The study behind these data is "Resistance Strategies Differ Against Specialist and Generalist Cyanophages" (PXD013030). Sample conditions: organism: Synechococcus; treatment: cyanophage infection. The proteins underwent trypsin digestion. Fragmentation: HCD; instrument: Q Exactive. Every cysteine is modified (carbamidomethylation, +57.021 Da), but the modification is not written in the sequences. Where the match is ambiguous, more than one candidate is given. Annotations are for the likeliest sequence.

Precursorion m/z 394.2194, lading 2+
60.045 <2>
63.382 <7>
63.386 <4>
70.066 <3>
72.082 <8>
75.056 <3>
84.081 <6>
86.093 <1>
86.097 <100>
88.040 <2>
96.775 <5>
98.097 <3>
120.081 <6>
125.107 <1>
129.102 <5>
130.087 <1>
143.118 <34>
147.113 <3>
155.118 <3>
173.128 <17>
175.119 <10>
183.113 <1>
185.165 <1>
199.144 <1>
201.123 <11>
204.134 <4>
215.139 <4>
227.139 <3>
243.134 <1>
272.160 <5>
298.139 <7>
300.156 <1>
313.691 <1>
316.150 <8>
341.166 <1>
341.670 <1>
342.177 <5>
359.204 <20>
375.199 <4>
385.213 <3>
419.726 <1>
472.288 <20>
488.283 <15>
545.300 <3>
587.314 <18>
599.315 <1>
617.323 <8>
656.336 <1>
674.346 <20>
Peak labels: 175.12 is y1, 359.20 is y3, 472.29 is y4, 587.31 is y5, 674.35 is y6, 201.12 is b2, 316.15 is b3, 342.18 is y3-NH3, 656.34 is y6-H2O, 183.11 is b2-H2O, 298.14 is b3-H2O, 173.13 is a2, 385.21 is p-H2O(2+), 60.05 is S immonium, 70.07 is P immonium, 86.10 is L/I immonium, 88.04 is D immonium
Candidates: {"LSDLPSR": "confident, 98%"}
Modifications: none
Calculated mass: 786.4236 Da
Mass error: +0.9 ppm
Share of listed intensity explained: 63%
Backbone bonds with an ion: 5 of 6
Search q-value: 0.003
Precursor neutral mass: 786.424 Da
Termini: one end was not made by the enzyme
Order not fixed by the main ion series: P5-S6